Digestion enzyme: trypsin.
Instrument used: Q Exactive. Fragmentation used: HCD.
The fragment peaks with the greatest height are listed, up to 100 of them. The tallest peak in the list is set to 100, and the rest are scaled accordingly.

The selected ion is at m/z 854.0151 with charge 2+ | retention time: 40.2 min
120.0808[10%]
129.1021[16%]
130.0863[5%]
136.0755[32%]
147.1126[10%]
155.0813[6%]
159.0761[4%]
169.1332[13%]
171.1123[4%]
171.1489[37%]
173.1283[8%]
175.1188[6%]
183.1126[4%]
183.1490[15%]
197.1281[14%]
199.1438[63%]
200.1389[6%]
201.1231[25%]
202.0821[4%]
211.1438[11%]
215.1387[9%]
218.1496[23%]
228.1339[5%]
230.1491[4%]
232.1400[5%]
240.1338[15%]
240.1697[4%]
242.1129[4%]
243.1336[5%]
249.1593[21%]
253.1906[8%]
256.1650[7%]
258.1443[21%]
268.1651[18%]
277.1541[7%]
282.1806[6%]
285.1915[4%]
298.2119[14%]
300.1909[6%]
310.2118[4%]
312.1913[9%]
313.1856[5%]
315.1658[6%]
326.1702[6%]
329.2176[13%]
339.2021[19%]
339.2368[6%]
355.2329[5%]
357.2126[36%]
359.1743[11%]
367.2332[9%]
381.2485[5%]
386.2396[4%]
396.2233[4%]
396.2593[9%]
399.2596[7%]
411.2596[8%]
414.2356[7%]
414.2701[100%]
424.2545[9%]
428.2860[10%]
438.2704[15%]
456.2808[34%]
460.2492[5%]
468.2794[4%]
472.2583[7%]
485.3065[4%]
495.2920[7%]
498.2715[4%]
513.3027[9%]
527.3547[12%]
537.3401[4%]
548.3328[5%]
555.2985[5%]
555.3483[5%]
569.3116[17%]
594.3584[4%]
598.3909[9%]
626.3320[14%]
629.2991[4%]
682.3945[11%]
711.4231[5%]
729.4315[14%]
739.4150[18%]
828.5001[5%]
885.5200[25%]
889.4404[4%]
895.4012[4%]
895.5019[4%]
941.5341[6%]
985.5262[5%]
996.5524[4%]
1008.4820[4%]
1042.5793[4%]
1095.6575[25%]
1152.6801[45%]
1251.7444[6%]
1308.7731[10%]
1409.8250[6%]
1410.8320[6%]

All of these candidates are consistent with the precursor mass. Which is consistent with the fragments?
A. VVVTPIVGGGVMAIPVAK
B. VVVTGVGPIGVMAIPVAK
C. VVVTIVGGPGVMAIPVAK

The answer is B, VVVTGVGPIGVMAIPVAK. Matched b and y ions: 13 for A, 19 for B and 13 for C.

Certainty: firm
Peak identities: 129.1021 [y(1)-H2O], 130.0863 [y(1)-NH3], 147.1126 [y(1)], 155.0813 [internal-GP], 159.0761 [internal-TG], 169.1332 [internal-PV-CO], 171.1123 [internal-IG], 171.1489 [a(2)], 183.1490 [internal-PI-CO], 197.1281 [internal-PV], 199.1438 [b(2)], 200.1389 [y(2)-H2O], 201.1231 [y(2)-NH3], 211.1438 [internal-PI], 218.1496 [y(2)], 240.1338 [internal-VTG-H2O], 258.1443 [internal-VTG], 268.1651 [internal-GPI], 282.1806 [internal-AIP], 298.2119 [b(3)], 300.1909 [y(3)-NH3], 310.2118 [internal-IPV], 315.1658 [internal-TGVG], 357.2126 [internal-VVTG], 359.1743 [internal-GVMA], 367.2332 [internal-VGPI], 381.2485 [b(4)-H2O], 396.2593 [y(4)-H2O], 399.2596 [b(4)], 414.2701 [y(4)], 428.2860 [a(5)], 438.2704 [b(5)-H2O], 456.2808 [b(5)], 498.2715 [internal-PIGVM], 527.3547 [y(5)], 537.3401 [b(6)-H2O], 548.3328 [y(11)^2], 555.3483 [b(6)], 569.3116 [internal-PIGVMA], 594.3584 [b(7)-H2O], 598.3909 [y(6)], 729.4315 [y(7)], 828.5001 [y(8)], 885.5200 [y(9)], 1095.6575 [y(11)], 1152.6801 [y(12)], 1251.7444 [y(13)], 1308.7731 [y(14)], 1409.8250 [y(15)], 1410.8320 [y(15) 13C]